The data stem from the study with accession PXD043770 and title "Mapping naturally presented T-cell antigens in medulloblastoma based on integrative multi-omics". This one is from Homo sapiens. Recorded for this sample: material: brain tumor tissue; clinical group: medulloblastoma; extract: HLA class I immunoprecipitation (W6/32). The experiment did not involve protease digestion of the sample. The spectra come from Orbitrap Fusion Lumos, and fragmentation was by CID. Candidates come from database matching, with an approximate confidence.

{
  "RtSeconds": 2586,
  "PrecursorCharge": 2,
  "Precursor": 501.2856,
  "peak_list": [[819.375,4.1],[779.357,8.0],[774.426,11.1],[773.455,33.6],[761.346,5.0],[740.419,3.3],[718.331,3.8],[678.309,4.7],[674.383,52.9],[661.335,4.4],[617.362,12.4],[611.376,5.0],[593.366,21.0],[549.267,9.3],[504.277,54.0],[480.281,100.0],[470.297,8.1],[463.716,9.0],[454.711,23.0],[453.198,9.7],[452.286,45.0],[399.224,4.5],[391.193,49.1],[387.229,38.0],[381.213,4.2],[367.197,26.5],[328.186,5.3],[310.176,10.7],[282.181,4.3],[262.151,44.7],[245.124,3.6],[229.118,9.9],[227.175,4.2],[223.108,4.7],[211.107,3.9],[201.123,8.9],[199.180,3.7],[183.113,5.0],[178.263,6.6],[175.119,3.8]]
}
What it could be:
1. EVVGIIESR - near certain
Modifications: none
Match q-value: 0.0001
Protein match: Nuclear pore complex protein Nup160 (NUP160, Q12769)
Protein positions: 1061-1069
Species: Homo sapiens
Identified fragments: 175.119 y1; 199.180 int. II-CO; 201.123 a2; 211.107 b2-H2O; 227.175 int. II; 229.118 b2; 245.124 y2-NH3; 262.151 y2; 310.176 b3-H2O; 328.186 b3; 367.197 b4-H2O; 387.229 y7++; 391.193 y3; 480.281 b5-H2O; 504.277 y4; 593.366 b6-H2O; 611.376 b6; 617.362 y5; 674.383 y6; 740.419 b7; 773.455 y7